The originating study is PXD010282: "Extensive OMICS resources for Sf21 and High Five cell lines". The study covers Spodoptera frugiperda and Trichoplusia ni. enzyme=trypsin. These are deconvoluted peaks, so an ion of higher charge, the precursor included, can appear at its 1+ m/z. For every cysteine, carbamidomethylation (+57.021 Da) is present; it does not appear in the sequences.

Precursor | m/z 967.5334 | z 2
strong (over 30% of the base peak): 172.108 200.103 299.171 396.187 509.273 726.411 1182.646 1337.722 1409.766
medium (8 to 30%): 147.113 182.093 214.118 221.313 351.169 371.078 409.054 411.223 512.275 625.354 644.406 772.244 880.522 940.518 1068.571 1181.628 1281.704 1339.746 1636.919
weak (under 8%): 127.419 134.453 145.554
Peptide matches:
#1 QAVNLAGVLENVTLTTYK: secure, 99%
Formula: C86H144N22O28; Backbone bonds with an ion: 10 of 17; Taxon: Trichoplusia ni; Neutral mass: 1933.052 Da; Order not shown by the fragments: Q1-A2, N4-A6, G7-V8, E10-V12, T16-Y17
Assigned peaks: 147.113 y1, 172.108 a2, 182.093 b2-H2O, 200.103 b2, 214.118 internal VN, 299.171 b3, 396.187 b4-NH3, 411.223 y3, 509.273 b5-NH3, 512.275 y4, 625.354 y5, 726.411 y6, 1068.571 y9, 1181.628 y10, 1337.722 y12